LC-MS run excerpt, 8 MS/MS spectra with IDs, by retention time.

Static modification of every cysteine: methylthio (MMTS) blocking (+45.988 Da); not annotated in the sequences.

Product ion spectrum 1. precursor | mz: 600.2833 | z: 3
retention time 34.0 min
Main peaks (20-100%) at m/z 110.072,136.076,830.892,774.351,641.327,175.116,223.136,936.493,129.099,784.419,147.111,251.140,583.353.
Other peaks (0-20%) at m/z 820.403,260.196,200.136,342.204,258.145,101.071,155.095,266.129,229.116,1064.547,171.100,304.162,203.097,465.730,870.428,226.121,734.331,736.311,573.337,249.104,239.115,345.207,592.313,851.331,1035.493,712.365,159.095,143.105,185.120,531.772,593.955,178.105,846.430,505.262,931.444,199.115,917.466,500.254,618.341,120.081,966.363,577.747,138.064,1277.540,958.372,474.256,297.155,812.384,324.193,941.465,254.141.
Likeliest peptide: HLNRPTLDDSSEEER picked at isotope +1
Confidence: 99%
Calculated monoisotopic mass: 1796.8289 Da
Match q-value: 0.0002
Residues the ladder does not order: N3-R4, T6-L7, S10-E13
What each peak is: H immonium = 110.072 | y1 = 175.116 | y2 = 304.162 | b8++ = 474.256 | b9++ = 531.772 | prec-H2O+++ = 593.955 | b5 = 618.341 | y6 = 736.311 | y13++ = 774.351 | y14++ = 830.892 | y7 = 851.331 | y8 = 966.363 | y11 = 1277.540

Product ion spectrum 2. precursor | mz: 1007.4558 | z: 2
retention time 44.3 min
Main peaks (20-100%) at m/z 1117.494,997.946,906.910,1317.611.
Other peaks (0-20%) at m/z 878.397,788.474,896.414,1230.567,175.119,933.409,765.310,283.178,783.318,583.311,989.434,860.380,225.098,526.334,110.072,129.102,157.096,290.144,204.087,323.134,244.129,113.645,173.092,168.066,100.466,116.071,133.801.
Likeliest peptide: EAPSSSHSIP(+15.99)APQMSAEDR picked at isotope +1
Confidence: 85%
Calculated monoisotopic mass: 2011.8905 Da
Protein: Marginal zone B and B1 cell specific protein (MZB1, A0A8V0XSZ9)
Residues the ladder does not order: E1-A2, P3-H7, P10-A11, P12-E17
What each peak is: H immonium = 110.072 | a2 = 173.092 | y1 = 175.119 | internal SH = 225.098 | y2 = 290.144 | b8-H2O = 765.310 | b8 = 783.318 | b9-H2O = 878.397 | b9 = 896.414 | y17++ = 906.910 | y8 = 933.409 | prec-H2O++ = 997.946 | y10 = 1117.494 | y11 = 1230.567 | y12 = 1317.611

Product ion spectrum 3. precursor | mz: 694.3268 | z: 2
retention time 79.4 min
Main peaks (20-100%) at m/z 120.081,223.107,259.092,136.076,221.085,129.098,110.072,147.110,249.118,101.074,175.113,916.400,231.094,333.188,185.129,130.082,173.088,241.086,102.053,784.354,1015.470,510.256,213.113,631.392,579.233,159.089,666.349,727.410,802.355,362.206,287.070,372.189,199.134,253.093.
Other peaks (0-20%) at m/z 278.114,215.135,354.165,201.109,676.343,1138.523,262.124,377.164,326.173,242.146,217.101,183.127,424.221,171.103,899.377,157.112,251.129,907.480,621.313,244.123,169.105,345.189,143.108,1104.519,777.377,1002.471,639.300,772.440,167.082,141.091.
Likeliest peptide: EEIVNYEFDTK picked at isotope +1
Confidence: 99%
Calculated monoisotopic mass: 1385.6351 Da
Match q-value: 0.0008
Protein: Histocompatibility minor 13 (HM13, A0A8V0YPC3)
Residues the ladder does not order: F8-T10
What each peak is: a1 = 102.053 | F immonium = 120.081 | Y immonium = 136.076 | y1 = 147.110 | a2 = 231.094 | b2-H2O = 241.086 | b2 = 259.092 | b3-H2O = 354.165 | y4 = 510.256 | y5 = 639.300 | y6-H2O = 784.354 | y6 = 802.355 | y7-NH3 = 899.377 | y7 = 916.400 | y8 = 1015.470

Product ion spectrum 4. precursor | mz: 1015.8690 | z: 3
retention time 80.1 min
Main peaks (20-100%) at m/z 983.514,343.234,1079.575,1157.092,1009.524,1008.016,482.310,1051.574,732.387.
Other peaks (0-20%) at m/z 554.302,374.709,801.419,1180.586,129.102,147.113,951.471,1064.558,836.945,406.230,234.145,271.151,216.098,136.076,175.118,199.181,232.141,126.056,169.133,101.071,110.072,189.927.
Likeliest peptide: NRPSVPPPPHPPSQLAGDGIIANPTQTASK picked at isotope +1
Confidence: 90%
Calculated monoisotopic mass: 3043.5839 Da
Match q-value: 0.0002
Protein: Rho GTPase-activating protein 17 (ARHGAP17, A0A8V0Z535)
Residues the ladder does not order: N1-R2, P3-V5, P8-H10, P11-L15, G17-G19, A22-N23, P24-Q26, T27-A28
What each peak is: Q immonium = 101.071 | H immonium = 110.072 | y1-H2O = 129.102 | y1 = 147.113 | internal SQ = 216.098 | y2 = 234.145 | b2 = 271.151 | b7++ = 374.709 | y4 = 406.230 | b5 = 554.302 | y7 = 732.387 | b15++ = 801.419 | b16++ = 836.945 | b19++ = 951.471 | y20++ = 983.514 | b20++ = 1008.016 | prec-H2O+++ = 1009.524 | a10 = 1051.574 | b21++ = 1064.558 | b10 = 1079.575 | b23++ = 1157.092

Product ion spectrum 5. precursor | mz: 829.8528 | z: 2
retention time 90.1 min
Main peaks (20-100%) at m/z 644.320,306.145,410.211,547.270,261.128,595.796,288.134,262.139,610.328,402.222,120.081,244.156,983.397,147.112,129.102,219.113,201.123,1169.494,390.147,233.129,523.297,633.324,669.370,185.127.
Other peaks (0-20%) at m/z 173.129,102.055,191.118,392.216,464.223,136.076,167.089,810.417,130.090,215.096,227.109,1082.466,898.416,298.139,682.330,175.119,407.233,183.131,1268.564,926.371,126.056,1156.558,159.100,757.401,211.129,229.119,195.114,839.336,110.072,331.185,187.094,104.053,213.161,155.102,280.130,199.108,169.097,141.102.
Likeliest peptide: EMEVSVGSGCPEYPK picked at isotope +1
Confidence: 90%
Calculated monoisotopic mass: 1656.6834 Da
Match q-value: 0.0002
Protein: Bridging integrator 2 (BIN2, A0A8V1A1Z3)
Residues the ladder does not order: E1-E3, G9-C10, P11-E12, Y13-P14
What each peak is: a1 = 102.055 | M immonium = 104.053 | y1-H2O = 129.102 | Y immonium = 136.076 | y1 = 147.112 | y3 = 407.233 | y5 = 633.324 | y7 = 839.336 | y8 = 926.371 | y9 = 983.397 | y10 = 1082.466 | y11 = 1169.494 | y12 = 1268.564

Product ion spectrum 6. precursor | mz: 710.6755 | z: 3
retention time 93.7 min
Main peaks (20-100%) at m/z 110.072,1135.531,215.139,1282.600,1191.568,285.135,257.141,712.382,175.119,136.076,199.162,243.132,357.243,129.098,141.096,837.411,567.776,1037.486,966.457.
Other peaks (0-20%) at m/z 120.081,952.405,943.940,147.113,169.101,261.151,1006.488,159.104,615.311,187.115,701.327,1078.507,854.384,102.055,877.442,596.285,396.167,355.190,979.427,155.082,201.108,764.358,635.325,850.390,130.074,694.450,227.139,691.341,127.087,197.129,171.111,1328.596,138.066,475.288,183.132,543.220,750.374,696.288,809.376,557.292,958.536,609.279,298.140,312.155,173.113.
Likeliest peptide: LESVEDQHLVEMEDTLNK picked at isotope +1
Confidence: 90%
Calculated monoisotopic mass: 2127.9994 Da
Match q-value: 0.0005
Protein: CAP-Gly domain-containing linker protein 1 (CLIP1, O42184)
Residues the ladder does not order: L1-E2, S3-H8, M12-D14, T15-L16
What each peak is: E immonium = 102.055 | H immonium = 110.072 | y1 = 147.113 | a2 = 215.139 | b2 = 243.132 | y2 = 261.151 | b3-H2O = 312.155 | y4 = 475.288 | y10++ = 596.285 | y7 = 850.390 | y16++ = 943.940 | y8 = 979.427 | y9 = 1078.507 | y10 = 1191.568

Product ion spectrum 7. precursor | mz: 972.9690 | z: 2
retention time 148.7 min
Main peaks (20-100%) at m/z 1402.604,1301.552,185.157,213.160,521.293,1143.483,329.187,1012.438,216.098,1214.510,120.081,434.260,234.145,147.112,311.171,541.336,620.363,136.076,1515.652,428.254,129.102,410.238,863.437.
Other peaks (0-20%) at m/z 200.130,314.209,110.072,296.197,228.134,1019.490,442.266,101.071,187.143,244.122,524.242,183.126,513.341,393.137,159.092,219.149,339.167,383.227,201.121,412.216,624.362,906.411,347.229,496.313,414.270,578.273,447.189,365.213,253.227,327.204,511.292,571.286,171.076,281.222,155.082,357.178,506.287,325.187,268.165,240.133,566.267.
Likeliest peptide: VLTNLTSAMCNEVSSLSK picked at isotope +2
Confidence: 99%
Calculated monoisotopic mass: 1941.9210 Da
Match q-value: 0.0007
Protein: Family with sequence similarity 114 member A1 (FAM114A1, A0A8V0YQR5)
Residues the ladder does not order: V1-L2, N11-E12
What each peak is: y1-H2O = 129.102 | y1 = 147.112 | internal SL = 201.121 | b2 = 213.160 | internal TN = 216.098 | internal NL = 228.134 | y2 = 234.145 | b3-H2O = 296.197 | b3 = 314.209 | y3 = 347.229 | b4-H2O = 410.238 | b4 = 428.254 | y4 = 434.260 | internal LTNL = 442.266 | a5 = 513.341 | y5 = 521.293 | b5 = 541.336 | y6 = 620.363 | b6-H2O = 624.362 | y8 = 863.437 | y9 = 1012.438 | y10 = 1143.483 | y11 = 1214.510 | y12 = 1301.552 | y13 = 1402.604

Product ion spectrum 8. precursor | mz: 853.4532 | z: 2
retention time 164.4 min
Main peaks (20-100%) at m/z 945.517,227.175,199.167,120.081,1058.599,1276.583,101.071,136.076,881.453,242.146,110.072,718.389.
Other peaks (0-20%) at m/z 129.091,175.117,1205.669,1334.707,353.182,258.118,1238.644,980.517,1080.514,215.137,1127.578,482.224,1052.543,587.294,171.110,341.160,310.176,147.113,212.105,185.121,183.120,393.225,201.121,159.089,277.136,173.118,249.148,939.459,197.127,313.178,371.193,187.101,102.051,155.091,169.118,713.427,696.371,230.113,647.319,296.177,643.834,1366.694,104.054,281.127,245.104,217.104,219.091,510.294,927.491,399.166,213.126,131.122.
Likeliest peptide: ELQEFLPSLWSSLR picked at isotope +1
Confidence: 90%
Calculated monoisotopic mass: 1703.8883 Da
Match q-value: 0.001
Protein: MMS19 nucleotide excision repair protein (MMS19, A0A8V0ZLK5)
Residues the ladder does not order: E1-Q3, P7-L13
What each peak is: Q immonium = 101.071 | F immonium = 120.081 | W immonium = 159.089 | y1 = 175.117 | a2 = 215.137 | b3-H2O = 353.182 | b3 = 371.193 | b4-H2O = 482.224 | y8 = 945.517 | y9 = 1058.599 | y10 = 1205.669 | y11 = 1334.707

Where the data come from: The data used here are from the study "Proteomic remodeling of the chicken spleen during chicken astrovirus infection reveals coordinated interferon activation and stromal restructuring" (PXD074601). The sample was prepared from Gallus gallus. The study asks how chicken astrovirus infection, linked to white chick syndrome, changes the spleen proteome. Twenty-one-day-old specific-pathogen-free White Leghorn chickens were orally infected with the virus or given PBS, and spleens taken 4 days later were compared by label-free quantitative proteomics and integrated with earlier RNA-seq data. Spleen homogenized in SDS buffer, FASP digestion with trypsin/LysC after TCEP reduction and MMTS alkylation; nanoAcquity UPLC RP-18 160 min gradient, Q Exactive, data-dependent top-12 MS/MS, label-free quantification. The sample: strain: specific-pathogen-free White Leghorn; material: spleen; time: 4 days post-infection. Proteolysis was carried out with trypsin. Data were collected on Q Exactive.